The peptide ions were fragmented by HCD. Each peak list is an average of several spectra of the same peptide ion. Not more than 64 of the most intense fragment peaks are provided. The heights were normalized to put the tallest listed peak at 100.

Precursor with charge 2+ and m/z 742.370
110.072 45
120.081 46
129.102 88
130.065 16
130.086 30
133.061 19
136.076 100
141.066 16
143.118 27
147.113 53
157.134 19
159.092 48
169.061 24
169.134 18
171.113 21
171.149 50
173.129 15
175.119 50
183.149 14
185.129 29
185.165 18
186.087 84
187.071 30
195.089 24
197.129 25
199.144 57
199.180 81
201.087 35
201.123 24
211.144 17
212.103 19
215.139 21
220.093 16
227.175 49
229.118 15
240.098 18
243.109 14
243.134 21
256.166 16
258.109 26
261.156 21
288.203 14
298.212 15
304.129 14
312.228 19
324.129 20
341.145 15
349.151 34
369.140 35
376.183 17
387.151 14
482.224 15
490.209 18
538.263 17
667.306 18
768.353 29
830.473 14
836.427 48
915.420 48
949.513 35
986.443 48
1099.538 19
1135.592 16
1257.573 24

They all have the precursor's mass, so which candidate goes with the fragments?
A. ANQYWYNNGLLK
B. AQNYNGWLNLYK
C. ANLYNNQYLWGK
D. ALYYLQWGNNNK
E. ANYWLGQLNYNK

Which one? E, ANYWLGQLNYNK. Matched b and y ions stand at 2 for A, 1 for B, 2 for C, 3 for D and 8 for E.

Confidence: 0.99
What each peak is:
mz,ion
147.113,y1
261.156,y2
538.263,y4
836.427,y7
949.513,y8
1135.592,y9
186.087,b2
349.151,b3
129.102,y1-H2O
130.086,y1-NH3
169.061,b2-NH3
136.076,imm. Y
159.092,imm. W